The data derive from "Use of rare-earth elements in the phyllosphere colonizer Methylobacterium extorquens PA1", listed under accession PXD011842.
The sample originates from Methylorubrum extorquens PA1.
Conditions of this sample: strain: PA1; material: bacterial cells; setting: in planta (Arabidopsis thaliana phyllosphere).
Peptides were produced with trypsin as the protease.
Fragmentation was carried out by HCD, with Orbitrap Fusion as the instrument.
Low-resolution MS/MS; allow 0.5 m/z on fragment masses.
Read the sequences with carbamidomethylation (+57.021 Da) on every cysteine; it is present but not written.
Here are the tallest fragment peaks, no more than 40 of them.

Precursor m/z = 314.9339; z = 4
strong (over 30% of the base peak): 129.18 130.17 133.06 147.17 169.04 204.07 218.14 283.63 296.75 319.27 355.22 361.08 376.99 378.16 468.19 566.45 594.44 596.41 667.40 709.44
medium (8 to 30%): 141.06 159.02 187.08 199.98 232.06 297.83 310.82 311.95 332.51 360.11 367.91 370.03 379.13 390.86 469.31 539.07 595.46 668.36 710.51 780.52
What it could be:
- LKRPVDAVCAK [99%]
Modifications: only the fixed ones
Elemental formula: C54H97N17O15S
Monoisotopic mass: 1255.7071 Da
Precursor error: -0.5 ppm
Explained intensity: 40%
Bonds covered: 6 of 10
Peaks accounted for: 129.18 (y(1)-H2O), 147.17 (y(1)), 218.14 (y(2)), 310.82 (parent-H2O⁴⁺), 332.51 (y(6)²⁺), 355.22 (b(6)²⁺), 360.11 (y(3)-H2O), 378.16 (y(3)), 379.13 (y(3) iso1), 390.86 (b(7)²⁺), 594.44 (b(5)), 595.46 (b(5) iso1), 709.44 (b(6)), 780.52 (b(7))